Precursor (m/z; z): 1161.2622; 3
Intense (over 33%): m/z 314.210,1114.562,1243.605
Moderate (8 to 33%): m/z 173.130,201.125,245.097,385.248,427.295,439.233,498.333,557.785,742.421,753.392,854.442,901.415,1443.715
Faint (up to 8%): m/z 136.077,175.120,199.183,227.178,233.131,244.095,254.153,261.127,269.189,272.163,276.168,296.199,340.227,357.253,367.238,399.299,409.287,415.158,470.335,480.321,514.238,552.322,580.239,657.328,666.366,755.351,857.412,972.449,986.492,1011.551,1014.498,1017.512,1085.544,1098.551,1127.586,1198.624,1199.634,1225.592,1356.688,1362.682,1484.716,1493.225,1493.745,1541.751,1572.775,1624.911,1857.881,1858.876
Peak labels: y1 +R 175.12 | y2 +T 276.17 | y3 +Y 439.23 | y4 +I 552.32 | y5 +N 666.37 | y6 +S 753.39 | y7 +T 854.44 | y8 +Y 1017.51 | y9 +P 1114.56 | y9^2+ 557.79 | y10 +E 1243.61 | y11 +I 1356.69 | y12 +S 1443.72 | y13 +E 1572.78 | y16 +GNN 1857.88 | b2 +SL 201.13 | b3 +L 314.21 | b4 +I 427.30 | b5 +A 498.33 | b7 +PM(+15.99) 742.42 | b12 1199.63 | b16 1624.91 | y10-18 1225.59 | b3-18 296.20 | b4-18 409.29 | b5-18 480.32 | a2 173.13 | a4 399.30 | a5 470.34 | internal LL-28 199.18 | internal LL 227.18 | internal PY-28 233.13 | internal NE 244.10 | internal PM(+15.99) 245.10 | internal PY 261.13 | internal GNNE 415.16 | internal PM(+15.99)PTA 514.24 | immonium Y 136.08 | y16 M+1 1858.88
Sequences that fit:
1. SLLIAPM(+15.99)PTASTAQILGNNESIEPYTSNIYTR, confident
Modifications: oxidation on M7 | Calculated mass: 3480.7447 Da | Precursor mass error: +5.8 ppm | Explained intensity: 80% | Cleavages seen: 20 of 31 | Observed mass: 3480.765 Da | Order not fixed by the main ion series: S1-L2, P6-M7, P8-T12, A13-L16, G17-N19

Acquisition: Sampled organism(s): Homo sapiens. Precursor fragmentation: HCD.